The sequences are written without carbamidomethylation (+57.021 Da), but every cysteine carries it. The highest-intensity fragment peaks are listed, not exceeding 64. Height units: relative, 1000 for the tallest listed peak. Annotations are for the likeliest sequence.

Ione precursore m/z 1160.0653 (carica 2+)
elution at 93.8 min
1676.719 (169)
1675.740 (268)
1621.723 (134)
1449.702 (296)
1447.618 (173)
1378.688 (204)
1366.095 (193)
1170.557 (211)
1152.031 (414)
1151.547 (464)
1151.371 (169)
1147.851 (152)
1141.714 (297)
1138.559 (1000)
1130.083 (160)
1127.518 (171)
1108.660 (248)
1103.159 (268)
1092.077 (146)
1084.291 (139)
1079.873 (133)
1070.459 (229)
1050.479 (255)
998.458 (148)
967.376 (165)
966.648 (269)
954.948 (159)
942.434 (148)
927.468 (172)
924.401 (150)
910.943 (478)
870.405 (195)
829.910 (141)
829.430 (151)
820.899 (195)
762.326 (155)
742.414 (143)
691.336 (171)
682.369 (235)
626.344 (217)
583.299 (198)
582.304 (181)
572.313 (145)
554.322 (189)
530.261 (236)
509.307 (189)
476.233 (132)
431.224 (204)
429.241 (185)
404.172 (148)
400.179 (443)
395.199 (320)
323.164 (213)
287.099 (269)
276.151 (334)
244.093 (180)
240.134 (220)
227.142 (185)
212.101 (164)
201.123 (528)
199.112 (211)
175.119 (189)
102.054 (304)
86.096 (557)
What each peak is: 276.151: y2; 476.233: y4; 1378.688: y14; 1449.702: y15; 910.943: y18(2+); 287.099: b3; 400.179: b4; 870.405: b8; 998.458: b10; 1170.557: b12; 820.899: y17-NH3(2+); 1151.547: p-NH3(2+); 86.096: immonium L/I; 102.054: immonium E
Suggested sequence: (+43.01)-GADIVYHAAGATGLGVFEAAEEK
Probability: 25%
Neutral mass: 2318.116 Da

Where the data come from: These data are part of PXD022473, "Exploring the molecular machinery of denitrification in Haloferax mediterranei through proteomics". The origin of the sample is Haloferax mediterranei ATCC 33500. Digestion: trypsin. Peptide fragmentation: CID.